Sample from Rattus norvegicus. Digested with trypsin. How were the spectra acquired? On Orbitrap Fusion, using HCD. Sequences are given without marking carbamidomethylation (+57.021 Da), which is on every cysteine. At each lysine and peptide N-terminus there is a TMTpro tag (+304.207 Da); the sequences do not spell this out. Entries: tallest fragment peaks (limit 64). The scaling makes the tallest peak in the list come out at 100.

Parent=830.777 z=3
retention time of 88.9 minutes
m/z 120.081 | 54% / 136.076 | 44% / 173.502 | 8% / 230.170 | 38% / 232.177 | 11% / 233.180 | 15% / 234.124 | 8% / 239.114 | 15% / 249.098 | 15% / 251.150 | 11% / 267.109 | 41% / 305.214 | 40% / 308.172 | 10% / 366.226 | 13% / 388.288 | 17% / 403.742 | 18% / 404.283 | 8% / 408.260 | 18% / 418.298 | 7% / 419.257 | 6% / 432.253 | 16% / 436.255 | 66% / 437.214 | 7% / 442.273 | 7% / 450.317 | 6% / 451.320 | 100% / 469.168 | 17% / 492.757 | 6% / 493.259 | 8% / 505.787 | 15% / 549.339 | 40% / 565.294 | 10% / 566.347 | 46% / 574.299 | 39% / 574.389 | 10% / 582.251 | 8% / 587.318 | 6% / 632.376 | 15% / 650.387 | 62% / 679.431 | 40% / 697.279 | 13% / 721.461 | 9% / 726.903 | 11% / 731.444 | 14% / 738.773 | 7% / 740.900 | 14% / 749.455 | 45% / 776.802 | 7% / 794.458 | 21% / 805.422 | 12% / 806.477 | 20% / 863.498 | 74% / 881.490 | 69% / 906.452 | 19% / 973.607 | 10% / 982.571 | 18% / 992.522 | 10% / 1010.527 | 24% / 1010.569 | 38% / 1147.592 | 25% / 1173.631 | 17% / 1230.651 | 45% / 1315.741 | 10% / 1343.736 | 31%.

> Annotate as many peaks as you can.
imm F: 120.081
imm Y: 136.076
int HE-28: 239.114
int HE-18: 249.098
int LH: 251.150
int HE: 267.109
cleaved tag: 305.214
int GLH: 308.172
a1: 408.260
b1: 436.255
int GLHE: 437.214
y1: 451.320
int HESD: 469.168
b2: 549.339
y7-18^2: 565.294
y2: 566.347
y7^2: 574.299
b3-18: 632.376
b3: 650.387
y3: 679.431
a4: 721.461
b4-18: 731.444
b11^2: 740.900
b4: 749.455
y4: 794.458
b12^2: 805.422
b5: 806.477
b6: 863.498
y5: 881.490
b14^2: 906.452
a7: 982.571
y6-18: 992.522
y6: 1010.527
b7: 1010.569
y7: 1147.592
b8: 1173.631
b9: 1230.651
a10: 1315.741
b10: 1343.736

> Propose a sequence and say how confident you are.
- MLTVGGFYGLHESDLDK (prob. 0.99)

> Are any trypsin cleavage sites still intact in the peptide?
None present.

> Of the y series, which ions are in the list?
y1, y2, y3, y4, y5, y6 and y7.

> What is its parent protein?
2-oxoglutarate dehydrogenase complex component E1 (Ogdh, A0A8L2R156), residues 183 to 199.